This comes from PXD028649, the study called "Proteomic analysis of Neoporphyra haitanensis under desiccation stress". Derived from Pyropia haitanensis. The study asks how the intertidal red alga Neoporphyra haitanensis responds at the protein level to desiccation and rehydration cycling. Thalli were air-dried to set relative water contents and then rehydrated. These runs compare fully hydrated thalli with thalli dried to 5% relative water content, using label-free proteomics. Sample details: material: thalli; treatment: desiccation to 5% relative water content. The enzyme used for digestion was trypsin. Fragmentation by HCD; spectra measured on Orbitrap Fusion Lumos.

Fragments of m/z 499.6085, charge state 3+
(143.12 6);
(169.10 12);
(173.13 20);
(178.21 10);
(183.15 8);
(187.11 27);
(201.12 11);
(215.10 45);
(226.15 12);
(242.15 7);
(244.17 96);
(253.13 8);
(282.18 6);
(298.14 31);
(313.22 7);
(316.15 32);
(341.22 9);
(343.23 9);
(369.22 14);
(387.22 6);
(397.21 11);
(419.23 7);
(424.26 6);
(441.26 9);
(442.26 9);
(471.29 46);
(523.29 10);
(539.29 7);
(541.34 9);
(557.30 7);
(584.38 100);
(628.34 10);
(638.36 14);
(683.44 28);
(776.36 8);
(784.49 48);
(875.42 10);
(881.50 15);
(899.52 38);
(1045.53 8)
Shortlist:
* AAVPLAVVEDKDGGR, probability 90%
Modified residues: none; Chemical formula: C64H109N19O22; Precursor mass error: +2.8 ppm; Share of listed intensity explained: 7%; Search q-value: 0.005; Protein: Uncharacterized protein (I4F81_009234, A0ACC3C8V2); Location: 386-400; Residues whose order the peaks leave open: A1-V3, P4-L5, A6-V7, E9-R15
Interpreted peaks:
y8 875.42
y12++ 628.34
y10 1045.53
y7 776.36
y12+++ 419.23
b3 242.15